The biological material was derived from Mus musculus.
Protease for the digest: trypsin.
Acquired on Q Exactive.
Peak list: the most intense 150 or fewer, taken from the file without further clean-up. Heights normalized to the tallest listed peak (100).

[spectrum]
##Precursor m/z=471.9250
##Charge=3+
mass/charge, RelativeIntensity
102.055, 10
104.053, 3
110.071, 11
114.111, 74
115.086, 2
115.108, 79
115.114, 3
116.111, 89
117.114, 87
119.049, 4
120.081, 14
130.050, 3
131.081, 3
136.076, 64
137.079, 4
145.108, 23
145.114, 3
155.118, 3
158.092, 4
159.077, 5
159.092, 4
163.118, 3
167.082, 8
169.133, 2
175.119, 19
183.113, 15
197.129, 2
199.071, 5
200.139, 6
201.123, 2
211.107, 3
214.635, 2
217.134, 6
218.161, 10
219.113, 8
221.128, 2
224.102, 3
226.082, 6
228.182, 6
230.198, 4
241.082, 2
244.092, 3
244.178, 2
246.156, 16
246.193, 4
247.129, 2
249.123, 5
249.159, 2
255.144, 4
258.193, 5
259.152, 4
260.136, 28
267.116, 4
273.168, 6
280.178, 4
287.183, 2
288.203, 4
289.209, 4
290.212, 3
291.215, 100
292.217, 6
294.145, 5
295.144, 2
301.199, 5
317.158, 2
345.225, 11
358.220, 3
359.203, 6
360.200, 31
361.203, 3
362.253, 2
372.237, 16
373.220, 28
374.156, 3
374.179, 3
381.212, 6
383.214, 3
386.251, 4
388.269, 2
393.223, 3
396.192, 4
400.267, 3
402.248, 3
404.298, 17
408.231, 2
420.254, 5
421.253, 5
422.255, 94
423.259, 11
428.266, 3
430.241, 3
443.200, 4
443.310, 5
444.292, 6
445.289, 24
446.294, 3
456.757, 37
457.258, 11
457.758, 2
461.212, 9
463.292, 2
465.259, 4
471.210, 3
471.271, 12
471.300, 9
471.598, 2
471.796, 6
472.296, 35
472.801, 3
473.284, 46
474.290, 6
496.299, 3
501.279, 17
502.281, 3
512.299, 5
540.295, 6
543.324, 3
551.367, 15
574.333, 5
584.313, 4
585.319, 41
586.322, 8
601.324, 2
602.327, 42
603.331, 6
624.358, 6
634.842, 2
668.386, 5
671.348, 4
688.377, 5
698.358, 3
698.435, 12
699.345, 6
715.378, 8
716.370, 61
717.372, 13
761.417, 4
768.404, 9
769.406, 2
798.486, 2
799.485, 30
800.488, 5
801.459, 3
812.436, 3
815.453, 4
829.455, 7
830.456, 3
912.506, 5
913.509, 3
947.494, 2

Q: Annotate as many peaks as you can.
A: 102.055 = E immonium, 104.053 = M immonium, 114.111 = tag reporter, 115.108 = tag reporter, 115.114 = tag reporter, 116.111 = tag reporter, 117.114 = tag reporter, 136.076 = Y immonium, 137.079 = Y immonium 13C, 145.108 = tag ion, 218.161 = a1, 226.082 = int. EN-H2O, 244.092 = int. EN, 246.156 = b1, 291.215 = y1, 292.217 = y1 13C, 360.200 = b2, 361.203 = b2 13C, 422.255 = y2, 423.259 = y2 13C, 445.289 = a3, 446.294 = a3 13C, 574.333 = a4, 584.313 = b4-H2O, 585.319 = y3, 586.322 = y3 13C, 602.327 = b4, 603.331 = b4 13C, 688.377 = a5, 698.358 = b5-H2O, 699.345 = b5-NH3, 716.370 = b5, 717.372 = b5 13C, 801.459 = a6, 829.455 = b6, 830.456 = b6 13C

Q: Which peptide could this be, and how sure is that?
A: [iTRAQ4plex]-TNLENLYMK[iTRAQ4plex] (confidence 99%)